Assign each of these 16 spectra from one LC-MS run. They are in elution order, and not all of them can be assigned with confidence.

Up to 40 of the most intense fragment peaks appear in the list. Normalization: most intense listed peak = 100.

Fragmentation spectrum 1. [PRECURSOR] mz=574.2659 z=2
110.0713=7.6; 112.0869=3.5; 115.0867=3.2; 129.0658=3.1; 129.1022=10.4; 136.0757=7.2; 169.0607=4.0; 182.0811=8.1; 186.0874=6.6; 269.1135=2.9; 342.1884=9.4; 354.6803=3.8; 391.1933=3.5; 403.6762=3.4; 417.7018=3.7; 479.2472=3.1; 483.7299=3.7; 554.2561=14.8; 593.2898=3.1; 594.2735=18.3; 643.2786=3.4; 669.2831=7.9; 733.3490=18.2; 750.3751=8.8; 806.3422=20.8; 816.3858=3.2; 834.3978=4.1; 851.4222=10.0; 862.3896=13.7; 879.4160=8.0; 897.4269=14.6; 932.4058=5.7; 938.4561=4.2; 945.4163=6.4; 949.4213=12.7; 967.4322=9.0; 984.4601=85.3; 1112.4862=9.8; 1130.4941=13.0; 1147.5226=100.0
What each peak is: 1147.5226 = precursor, 806.3422 = y6, 594.2735 = b5, 733.3490 = b6-NH3, 554.2561 = y4, 862.3896 = b7-NH3, 949.4213 = b8-NH3, 851.4222 = a7, 342.1884 = b3, 750.3751 = b6, 182.0811 = y1, 879.4160 = b7, 669.2831 = y5, 110.0713 = Imm-H, 136.0757 = Imm-Y, 186.0874 = b2, 945.4163 = y7-NH3, 169.0607 = b2-NH3, 483.7299 = b8²⁺, 112.0869 = Imm-R-NH3, 403.6762 = y6²⁺, 479.2472 = b4, 269.1135 = y2
Candidate: GQRHDRESY
Confidence: 99%
PTMs: none; Formula: C46H70N18O17; Precursor error: +0.5 ppm; Matched intensity: 62%

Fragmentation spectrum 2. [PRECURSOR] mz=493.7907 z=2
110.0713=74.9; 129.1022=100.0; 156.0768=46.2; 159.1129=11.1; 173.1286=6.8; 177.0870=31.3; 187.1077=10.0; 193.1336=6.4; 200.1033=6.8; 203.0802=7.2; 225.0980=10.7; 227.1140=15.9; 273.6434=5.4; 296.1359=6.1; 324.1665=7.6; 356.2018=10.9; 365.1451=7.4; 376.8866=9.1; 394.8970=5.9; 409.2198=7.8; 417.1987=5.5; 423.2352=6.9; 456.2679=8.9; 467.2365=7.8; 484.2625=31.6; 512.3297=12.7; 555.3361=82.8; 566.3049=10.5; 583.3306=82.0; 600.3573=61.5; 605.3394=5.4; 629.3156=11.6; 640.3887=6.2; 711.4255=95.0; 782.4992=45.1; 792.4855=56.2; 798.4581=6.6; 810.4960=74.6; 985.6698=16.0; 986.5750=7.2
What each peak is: 711.4255 = b6, 555.3361 = a5, 583.3306 = b5, 810.4960 = b7, 792.4855 = b7-H2O, 782.4992 = a7, 484.2625 = b4, 177.0870 = y2, 512.3297 = int RQVK, 356.2018 = b3, 566.3049 = b5-NH3, 456.2679 = a4, 467.2365 = b4-NH3, 986.5750 = precursor, 200.1033 = b2
Candidate: AQRQVKVSA
Confidence: 99%
PTMs: none; Formula: C41H75N15O13; Precursor error: -0.0 ppm; Matched intensity: 55%

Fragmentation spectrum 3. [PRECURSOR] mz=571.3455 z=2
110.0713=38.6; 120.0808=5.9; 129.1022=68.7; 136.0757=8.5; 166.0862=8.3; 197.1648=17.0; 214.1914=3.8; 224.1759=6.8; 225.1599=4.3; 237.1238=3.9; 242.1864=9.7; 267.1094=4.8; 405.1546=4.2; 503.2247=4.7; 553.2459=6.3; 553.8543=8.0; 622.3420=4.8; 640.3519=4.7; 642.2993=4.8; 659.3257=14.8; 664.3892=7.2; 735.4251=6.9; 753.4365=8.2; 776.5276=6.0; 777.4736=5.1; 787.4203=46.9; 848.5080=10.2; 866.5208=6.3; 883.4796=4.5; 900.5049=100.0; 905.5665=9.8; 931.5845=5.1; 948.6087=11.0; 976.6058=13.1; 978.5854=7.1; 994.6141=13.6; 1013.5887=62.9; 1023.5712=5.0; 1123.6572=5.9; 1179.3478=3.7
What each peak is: 900.5049 = y7, 1013.5887 = y8, 787.4203 = y6, 110.0713 = Imm-H, 659.3257 = y5, 976.6058 = b8, 948.6087 = a8, 905.5665 = b7, 242.1864 = b2, 166.0862 = y1, 224.1759 = b2-H2O, 776.5276 = b6, 120.0808 = Imm-F, 267.1094 = int HE, 642.2993 = y5-NH3, 503.2247 = y4, 883.4796 = y7-NH3, 225.1599 = b2-NH3, 237.1238 = y2, 214.1914 = a2
Candidate: KLIKRHEAF
Confidence: 99%
PTMs: none; Formula: C53H88N16O12; Precursor error: -0.3 ppm; Matched intensity: 64%

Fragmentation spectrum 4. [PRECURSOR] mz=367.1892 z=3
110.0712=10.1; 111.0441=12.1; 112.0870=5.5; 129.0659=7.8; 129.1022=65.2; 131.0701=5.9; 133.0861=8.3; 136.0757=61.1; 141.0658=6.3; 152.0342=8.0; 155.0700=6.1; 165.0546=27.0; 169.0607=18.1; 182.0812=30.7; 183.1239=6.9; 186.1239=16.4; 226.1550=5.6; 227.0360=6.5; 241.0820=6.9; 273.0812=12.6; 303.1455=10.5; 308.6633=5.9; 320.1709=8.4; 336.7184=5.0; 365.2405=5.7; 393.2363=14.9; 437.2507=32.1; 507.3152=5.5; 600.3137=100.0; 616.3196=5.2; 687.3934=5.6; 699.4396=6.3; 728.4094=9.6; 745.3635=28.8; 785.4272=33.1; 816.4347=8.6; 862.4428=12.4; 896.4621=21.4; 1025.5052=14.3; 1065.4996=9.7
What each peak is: 600.3137 = y4, 136.0757 = Imm-Y, 785.4272 = y6, 437.2507 = y3, 182.0812 = y1, 896.4621 = y7-H2O, 169.0607 = b2-NH3, 186.1239 = int GK, 1025.5052 = y8-NH3, 728.4094 = y5, 320.1709 = int YR, 112.0870 = Imm-R-NH3
Candidate: GQEGKYRVY
Confidence: 99%
PTMs: none; Formula: C49H74N14O15; Precursor error: -0.0 ppm; Matched intensity: 52%

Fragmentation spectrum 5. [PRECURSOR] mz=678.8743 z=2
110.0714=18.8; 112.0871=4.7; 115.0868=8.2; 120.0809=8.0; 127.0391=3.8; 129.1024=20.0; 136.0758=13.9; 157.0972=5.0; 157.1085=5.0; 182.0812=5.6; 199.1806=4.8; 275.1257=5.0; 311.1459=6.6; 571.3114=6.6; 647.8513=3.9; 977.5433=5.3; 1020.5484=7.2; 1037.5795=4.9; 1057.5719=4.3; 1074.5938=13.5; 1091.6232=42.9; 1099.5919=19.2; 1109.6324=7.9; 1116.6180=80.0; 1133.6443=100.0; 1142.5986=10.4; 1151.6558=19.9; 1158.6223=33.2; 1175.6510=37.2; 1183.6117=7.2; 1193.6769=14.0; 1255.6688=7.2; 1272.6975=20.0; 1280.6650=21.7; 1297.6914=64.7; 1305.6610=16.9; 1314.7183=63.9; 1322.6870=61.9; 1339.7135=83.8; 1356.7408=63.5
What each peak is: 1356.7408 = precursor, 1175.6510 = b8, 1158.6223 = b8-NH3, 136.0758 = Imm-Y, 120.0809 = Imm-F, 1183.6117 = y8-NH3, 571.3114 = b4-NH3, 182.0812 = y1, 112.0871 = Imm-R-NH3
Candidate: RQRFRQFRY
Confidence: 60%

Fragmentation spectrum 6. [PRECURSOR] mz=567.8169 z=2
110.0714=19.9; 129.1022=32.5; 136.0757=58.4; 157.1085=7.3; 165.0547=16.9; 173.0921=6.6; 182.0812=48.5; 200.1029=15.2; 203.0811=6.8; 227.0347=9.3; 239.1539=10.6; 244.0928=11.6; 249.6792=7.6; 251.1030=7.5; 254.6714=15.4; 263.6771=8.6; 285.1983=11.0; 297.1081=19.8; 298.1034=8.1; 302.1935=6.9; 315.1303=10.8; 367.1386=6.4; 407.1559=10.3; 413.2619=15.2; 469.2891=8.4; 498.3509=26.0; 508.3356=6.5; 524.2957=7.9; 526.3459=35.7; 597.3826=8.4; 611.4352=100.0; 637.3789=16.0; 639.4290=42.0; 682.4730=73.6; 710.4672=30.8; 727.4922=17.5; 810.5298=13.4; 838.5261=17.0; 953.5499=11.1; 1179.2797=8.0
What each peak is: 611.4352 = a5, 682.4730 = a6, 136.0757 = Imm-Y, 182.0812 = y1, 639.4290 = b5, 526.3459 = b4, 710.4672 = b6, 498.3509 = a4, 297.1081 = y2, 838.5261 = b7, 254.6714 = b4-H2O²⁺, 413.2619 = b3, 200.1029 = int AQ, 810.5298 = a7, 244.0928 = int QD, 953.5499 = b8, 315.1303 = int AQD, 407.1559 = y3-H2O, 263.6771 = b4²⁺, 508.3356 = b4-H2O
Candidate: RQKLIAQDY
Confidence: 99%
PTMs: none; Formula: C50H83N15O15; Precursor error: -0.1 ppm; Matched intensity: 72%

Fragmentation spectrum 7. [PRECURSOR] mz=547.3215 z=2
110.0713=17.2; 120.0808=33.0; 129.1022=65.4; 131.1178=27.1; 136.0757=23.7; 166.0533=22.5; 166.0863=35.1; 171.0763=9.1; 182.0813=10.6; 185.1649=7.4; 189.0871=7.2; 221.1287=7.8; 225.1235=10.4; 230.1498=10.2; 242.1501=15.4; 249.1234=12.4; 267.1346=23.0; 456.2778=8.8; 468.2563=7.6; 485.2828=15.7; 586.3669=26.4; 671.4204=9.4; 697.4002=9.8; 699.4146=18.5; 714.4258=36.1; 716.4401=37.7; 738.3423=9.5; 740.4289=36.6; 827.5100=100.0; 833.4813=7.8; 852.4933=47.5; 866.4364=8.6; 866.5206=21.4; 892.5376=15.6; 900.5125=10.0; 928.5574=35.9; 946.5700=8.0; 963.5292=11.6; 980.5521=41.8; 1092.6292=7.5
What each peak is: 827.5100 = b7, 852.4933 = y7, 980.5521 = y8, 928.5574 = b8, 166.0863 = y1, 120.0808 = Imm-F, 267.1346 = y2, 699.4146 = b6, 485.2828 = b4, 242.1501 = b2, 249.1234 = y2-H2O, 963.5292 = y8-NH3, 225.1235 = b2-NH3, 230.1498 = int TK, 671.4204 = a6, 468.2563 = b4-NH3
Candidate: IQSRITKTF
Confidence: 99%
PTMs: none; Formula: C49H84N14O14; Precursor error: -0.6 ppm; Matched intensity: 49%

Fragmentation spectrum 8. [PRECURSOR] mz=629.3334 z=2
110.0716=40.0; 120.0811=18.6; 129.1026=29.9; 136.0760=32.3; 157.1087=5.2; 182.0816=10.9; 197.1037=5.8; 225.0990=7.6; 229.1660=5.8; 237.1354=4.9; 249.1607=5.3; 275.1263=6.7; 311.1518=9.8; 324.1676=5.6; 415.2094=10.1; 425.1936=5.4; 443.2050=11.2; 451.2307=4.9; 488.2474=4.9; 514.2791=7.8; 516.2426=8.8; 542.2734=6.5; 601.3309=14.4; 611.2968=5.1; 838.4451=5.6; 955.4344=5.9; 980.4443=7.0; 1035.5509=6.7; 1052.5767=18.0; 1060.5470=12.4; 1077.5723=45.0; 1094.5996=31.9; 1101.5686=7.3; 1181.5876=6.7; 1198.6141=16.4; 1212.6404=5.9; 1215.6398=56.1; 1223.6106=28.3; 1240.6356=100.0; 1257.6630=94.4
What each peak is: 1257.6630 = precursor, 136.0760 = Imm-Y, 120.0811 = Imm-F, 182.0816 = y1, 1101.5686 = y8
Candidate: RQRFRQFGY
Confidence: 90%
PTMs: none; Formula: C57H84N20O13; Precursor error: -0.3 ppm; Matched intensity: 23%

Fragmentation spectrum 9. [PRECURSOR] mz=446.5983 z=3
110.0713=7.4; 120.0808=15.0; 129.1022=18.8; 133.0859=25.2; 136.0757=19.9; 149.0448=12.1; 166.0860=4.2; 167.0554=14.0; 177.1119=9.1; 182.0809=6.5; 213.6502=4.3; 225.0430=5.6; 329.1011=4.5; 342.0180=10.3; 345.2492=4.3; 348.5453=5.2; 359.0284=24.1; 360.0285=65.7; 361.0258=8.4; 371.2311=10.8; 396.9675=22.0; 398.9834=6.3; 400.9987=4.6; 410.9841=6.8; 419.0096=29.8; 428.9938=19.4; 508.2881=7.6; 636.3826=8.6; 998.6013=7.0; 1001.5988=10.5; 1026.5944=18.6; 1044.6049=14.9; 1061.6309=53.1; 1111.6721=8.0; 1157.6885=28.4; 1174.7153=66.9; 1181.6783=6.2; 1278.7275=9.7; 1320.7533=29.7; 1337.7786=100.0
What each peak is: 1337.7786 = precursor, 136.0757 = Imm-Y, 1026.5944 = b8-NH3, 120.0808 = Imm-F, 636.3826 = y5, 508.2881 = y4, 182.0809 = y1, 1181.6783 = y9, 213.6502 = b3²⁺
Candidate: RLRFEKGRIY
Confidence: 90%
PTMs: none; Formula: C61H100N20O14; Precursor error: +0.2 ppm; Matched intensity: 25%

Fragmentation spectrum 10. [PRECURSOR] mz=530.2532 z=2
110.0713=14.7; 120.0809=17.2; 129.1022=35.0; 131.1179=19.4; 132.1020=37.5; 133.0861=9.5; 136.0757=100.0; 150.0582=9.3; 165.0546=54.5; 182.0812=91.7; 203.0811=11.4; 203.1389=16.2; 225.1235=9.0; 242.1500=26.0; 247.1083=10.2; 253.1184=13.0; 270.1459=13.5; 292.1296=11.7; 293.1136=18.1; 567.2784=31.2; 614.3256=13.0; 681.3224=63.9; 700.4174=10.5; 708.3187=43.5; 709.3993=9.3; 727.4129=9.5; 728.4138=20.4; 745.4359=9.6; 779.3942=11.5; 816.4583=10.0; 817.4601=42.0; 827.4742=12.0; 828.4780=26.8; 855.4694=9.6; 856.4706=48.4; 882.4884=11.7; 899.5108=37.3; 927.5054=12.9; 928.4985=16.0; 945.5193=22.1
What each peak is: 136.0757 = Imm-Y, 182.0812 = y1, 708.3187 = b6, 253.1184 = y2
Candidate: KTAEYDVAY
Confidence: 90%
PTMs: none; Formula: C48H70N10O17; Precursor error: -0.2 ppm; Matched intensity: 25%

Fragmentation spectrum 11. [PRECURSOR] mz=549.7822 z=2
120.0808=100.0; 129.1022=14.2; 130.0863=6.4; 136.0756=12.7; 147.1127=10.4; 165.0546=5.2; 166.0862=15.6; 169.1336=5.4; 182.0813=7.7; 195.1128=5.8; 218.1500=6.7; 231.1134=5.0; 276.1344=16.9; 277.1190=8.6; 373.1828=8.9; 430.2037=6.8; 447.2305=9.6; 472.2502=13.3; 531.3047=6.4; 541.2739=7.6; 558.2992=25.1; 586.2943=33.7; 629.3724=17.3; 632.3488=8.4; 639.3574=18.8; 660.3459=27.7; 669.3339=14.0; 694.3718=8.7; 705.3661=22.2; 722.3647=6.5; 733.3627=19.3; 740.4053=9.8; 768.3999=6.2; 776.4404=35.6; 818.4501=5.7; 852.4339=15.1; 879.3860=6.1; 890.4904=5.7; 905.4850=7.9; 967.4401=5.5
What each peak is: 120.0808 = Imm-F, 660.3459 = b5, 166.0862 = y1, 632.3488 = a5, 541.2739 = precursor-NH3²⁺, 531.3047 = b4
Candidate: RVFQEVSSF
Confidence: 90%
PTMs: none; Formula: C50H75N13O15; Precursor error: -0.6 ppm; Matched intensity: 29%

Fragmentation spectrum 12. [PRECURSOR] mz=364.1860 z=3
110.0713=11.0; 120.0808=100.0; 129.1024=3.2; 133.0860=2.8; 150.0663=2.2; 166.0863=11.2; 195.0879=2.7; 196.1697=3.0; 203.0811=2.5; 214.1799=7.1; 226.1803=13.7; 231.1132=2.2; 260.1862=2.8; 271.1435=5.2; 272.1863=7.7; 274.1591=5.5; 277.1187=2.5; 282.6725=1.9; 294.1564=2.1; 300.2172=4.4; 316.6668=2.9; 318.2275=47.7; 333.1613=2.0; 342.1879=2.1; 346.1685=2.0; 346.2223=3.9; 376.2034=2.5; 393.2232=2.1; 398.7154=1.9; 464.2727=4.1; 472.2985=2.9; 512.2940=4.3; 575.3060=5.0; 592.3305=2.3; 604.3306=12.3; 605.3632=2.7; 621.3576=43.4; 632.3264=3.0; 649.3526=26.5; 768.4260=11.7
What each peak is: 120.0808 = Imm-F, 621.3576 = a6, 649.3526 = b6, 166.0863 = y1, 110.0713 = Imm-H, 512.2940 = b5, 464.2727 = int RIGH, 632.3264 = b6-NH3, 316.6668 = b6-NH3²⁺, 195.0879 = int GH, 277.1187 = y2-H2O, 342.1879 = b3, 398.7154 = b7²⁺
Candidate: GQRIGHFEF
Confidence: 99%
PTMs: none; Formula: C50H71N15O13; Precursor error: +0.5 ppm; Matched intensity: 57%

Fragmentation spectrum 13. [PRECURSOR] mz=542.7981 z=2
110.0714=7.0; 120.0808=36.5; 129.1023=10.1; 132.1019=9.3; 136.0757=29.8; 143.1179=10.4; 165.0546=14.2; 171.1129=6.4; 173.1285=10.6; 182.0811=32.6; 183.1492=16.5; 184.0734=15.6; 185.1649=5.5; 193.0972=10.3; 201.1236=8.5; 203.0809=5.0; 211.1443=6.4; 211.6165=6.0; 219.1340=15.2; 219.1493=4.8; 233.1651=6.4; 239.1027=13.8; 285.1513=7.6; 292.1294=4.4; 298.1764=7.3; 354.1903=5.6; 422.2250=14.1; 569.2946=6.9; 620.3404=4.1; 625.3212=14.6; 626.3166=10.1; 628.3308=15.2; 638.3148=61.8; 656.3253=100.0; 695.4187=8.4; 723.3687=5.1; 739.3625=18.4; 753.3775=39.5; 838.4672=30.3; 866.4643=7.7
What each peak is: 656.3253 = b5, 638.3148 = b5-H2O, 753.3775 = b6, 120.0808 = Imm-F, 838.4672 = a7, 183.1492 = int PL-CO, 628.3308 = a5, 219.1340 = y2, 422.2250 = b3, 132.1019 = y1, 201.1236 = y2-H2O, 866.4643 = b7, 285.1513 = b4²⁺, 298.1764 = int SPL, 110.0714 = Imm-H, 569.2946 = b4, 211.1443 = int PL
Candidate: RQHFSPLSL
Confidence: 99%
PTMs: none; Formula: C49H77N15O13; Precursor error: -0.8 ppm; Matched intensity: 61%

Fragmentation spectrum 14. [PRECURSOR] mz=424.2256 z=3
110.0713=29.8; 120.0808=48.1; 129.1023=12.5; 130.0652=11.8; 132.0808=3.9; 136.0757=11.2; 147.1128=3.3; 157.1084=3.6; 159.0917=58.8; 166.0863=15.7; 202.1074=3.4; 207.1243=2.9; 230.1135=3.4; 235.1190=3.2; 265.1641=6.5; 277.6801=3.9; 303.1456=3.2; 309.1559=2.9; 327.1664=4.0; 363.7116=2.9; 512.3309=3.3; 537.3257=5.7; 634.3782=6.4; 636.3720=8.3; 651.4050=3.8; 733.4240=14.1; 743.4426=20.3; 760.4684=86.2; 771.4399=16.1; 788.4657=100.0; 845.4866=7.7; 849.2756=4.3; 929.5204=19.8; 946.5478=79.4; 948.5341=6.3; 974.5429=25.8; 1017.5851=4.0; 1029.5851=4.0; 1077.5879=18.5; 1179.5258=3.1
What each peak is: 788.4657 = b6, 760.4684 = a6, 946.5478 = a7, 159.0917 = Imm-W, 120.0808 = Imm-F, 110.0713 = Imm-H, 974.5429 = b7, 771.4399 = b6-NH3, 166.0863 = y1, 634.3782 = b5-NH3, 537.3257 = b4-NH3, 277.6801 = b4²⁺, 651.4050 = b5, 235.1190 = int PH, 207.1243 = int PH-CO
Candidate: RQIRPHWMF
Confidence: 99%
PTMs: none; Formula: C59H87N19O11S; Precursor error: -0.3 ppm; Matched intensity: 72%

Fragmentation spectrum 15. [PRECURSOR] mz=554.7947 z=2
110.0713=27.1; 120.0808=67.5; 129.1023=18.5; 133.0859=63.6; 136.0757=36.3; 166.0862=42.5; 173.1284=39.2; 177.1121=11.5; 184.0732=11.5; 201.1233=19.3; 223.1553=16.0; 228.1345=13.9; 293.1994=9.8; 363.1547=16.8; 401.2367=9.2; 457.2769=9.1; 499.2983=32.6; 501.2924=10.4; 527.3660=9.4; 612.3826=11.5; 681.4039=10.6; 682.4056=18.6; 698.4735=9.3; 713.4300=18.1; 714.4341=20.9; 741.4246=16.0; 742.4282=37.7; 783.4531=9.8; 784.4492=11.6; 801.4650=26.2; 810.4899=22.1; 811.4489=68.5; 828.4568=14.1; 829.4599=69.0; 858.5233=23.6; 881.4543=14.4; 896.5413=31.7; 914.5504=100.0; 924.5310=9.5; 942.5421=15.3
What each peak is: 120.0808 = Imm-F, 166.0862 = y1, 881.4543 = y7, 228.1345 = b2
Candidate: VQMLLSDRF
Confidence: 35%
Close rivals: LARM[+15.9949]LLNDF, 5%
Another sequence also explains some of the peaks.
Another precursor seems to contribute: RVKDLESLF, charge 2, m/z 553.81; its peaks: 499.2983 = b4, 612.3826 = b5, 741.4246 = b6, 828.4568 = b7

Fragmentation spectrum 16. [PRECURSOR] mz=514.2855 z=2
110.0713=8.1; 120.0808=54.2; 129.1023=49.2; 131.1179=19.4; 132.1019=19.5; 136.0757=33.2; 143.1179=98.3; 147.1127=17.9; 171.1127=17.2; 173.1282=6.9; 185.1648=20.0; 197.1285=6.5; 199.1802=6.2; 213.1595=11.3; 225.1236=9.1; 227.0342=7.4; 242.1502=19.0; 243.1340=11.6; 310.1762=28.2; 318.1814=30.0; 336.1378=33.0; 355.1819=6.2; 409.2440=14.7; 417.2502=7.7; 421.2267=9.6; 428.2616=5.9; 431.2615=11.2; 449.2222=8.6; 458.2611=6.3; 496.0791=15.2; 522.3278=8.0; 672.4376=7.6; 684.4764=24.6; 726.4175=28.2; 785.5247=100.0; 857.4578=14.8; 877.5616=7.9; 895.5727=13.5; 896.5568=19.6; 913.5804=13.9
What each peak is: 143.1179 = a2, 120.0808 = Imm-F, 129.1023 = y1-H2O, 136.0757 = Imm-Y, 336.1378 = int MGF, 318.1814 = int GFI, 310.1762 = y2, 726.4175 = y6, 147.1127 = y1, 171.1127 = b2, 857.4578 = y7, 409.2440 = y3, 449.2222 = int LMGF, 522.3278 = y4, 417.2502 = int GFIV
Candidate: GLMGFIVYK
Confidence: 99%
PTMs: none; Formula: C50H78N10O11S; Precursor error: -0.8 ppm; Matched intensity: 53%
Another precursor seems to contribute: IQTAVRLLL, charge 2, m/z 513.84; its peaks: 132.1019 = y1, 242.1502 = b2, 684.4764 = y6, 785.5247 = y7, 895.5727 = b8, 913.5804 = y8

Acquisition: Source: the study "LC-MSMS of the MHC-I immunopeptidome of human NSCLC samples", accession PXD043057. Organism: Homo sapiens. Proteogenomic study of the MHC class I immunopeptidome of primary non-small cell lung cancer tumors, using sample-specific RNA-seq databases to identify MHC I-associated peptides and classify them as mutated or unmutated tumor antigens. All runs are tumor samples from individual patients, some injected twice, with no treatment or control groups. The sample: material: lung tumor tissue; clinical group: non-small cell lung carcinoma; extract: MHC class I immunoprecipitation (W6/32), eluted peptides. Peptides analyzed as is, no protease digest. Spectra from orbitrap.